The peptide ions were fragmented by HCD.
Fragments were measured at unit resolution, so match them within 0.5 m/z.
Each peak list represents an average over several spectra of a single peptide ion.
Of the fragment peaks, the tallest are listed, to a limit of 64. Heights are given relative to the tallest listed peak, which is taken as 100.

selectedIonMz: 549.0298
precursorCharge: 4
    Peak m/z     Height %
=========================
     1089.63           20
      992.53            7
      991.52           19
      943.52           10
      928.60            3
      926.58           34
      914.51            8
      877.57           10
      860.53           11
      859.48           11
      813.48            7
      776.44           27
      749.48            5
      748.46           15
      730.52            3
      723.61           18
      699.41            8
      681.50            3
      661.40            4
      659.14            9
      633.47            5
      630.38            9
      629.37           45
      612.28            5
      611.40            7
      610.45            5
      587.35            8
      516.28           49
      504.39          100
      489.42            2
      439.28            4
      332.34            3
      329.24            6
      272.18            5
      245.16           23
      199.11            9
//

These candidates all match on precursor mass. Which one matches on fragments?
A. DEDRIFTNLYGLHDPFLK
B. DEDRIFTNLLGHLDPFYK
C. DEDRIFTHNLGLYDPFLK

(A)
In terms of matched b and y ions, the counts are 12 for A, 10 for B and 9 for C.

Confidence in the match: near certain
Annotation: 245.16 [b2] | 439.28 [b7²⁺] | 504.39 [y4] | 516.28 [b4] | 611.40 [b5-H2O] | 629.37 [b5] | 630.38 [b5 M+1] | 659.14 [y11²⁺] | 748.46 [a6] | 776.44 [b6] | 859.48 [b7-H2O] | 877.57 [b7] | 926.58 [y8] | 991.52 [b8] | 992.53 [b8 M+1] | 1089.63 [y9]